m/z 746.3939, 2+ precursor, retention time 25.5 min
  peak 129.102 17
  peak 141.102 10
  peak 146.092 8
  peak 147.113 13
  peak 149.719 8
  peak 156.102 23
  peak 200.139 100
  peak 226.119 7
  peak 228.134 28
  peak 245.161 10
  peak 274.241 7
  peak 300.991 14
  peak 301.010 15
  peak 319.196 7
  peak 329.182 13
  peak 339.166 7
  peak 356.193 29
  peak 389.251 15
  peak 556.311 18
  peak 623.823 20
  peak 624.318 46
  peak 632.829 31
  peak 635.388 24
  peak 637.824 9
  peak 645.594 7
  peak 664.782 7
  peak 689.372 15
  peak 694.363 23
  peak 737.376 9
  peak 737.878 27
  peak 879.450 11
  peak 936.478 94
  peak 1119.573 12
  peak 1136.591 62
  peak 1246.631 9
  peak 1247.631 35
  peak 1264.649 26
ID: NIQK(lac)GEDFVNKK, fairly high, 90%
Mods: lactylation on K4
Elemental formula: C65H106N18O22
Calculated mass: 1490.7729 Da
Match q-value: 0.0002
From protein: Malate dehydrogenase (LOC113208789, A0A6J1STB9)
Residues: 330-341
Residues the ladder does not order: E6-D7, F8-V9, N10-K11
Peak identities:
m/z 129.102: y1-H2O
m/z 147.113: y1
m/z 200.139: a2
m/z 228.134: b2
m/z 329.182: internal-QK(lac)
m/z 339.166: b3-NH3
m/z 356.193: b3
m/z 389.251: y3
m/z 556.311: b4
m/z 623.823: y10-H2O 2+
m/z 624.318: y10-NH3 2+
m/z 632.829: y10 2+
m/z 635.388: y5
m/z 689.372: y11 2+
m/z 737.878: p-NH3 2+
m/z 879.450: y7
m/z 936.478: y8
m/z 1119.573: y9-NH3
m/z 1136.591: y9
m/z 1246.631: y10-H2O
m/z 1247.631: y10-NH3
m/z 1264.649: y10

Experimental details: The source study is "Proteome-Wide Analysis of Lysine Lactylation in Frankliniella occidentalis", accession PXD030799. The sample was obtained from Frankliniella sp. BIOUG14947-G11. Whole thrips ground in liquid nitrogen, urea lysis, TCA precipitation, trypsin digestion, anti-L-lactyllysine antibody immunoaffinity enrichment; nanoLC reversed-phase C18, 60 min gradient, Orbitrap data-dependent MS/MS (HCD). Sample details: material: whole insect; extract: anti-lactyllysine immunoaffinity enrichment. Protease used: trypsin. Spectra from Q Exactive HF, fragmentation method HCD.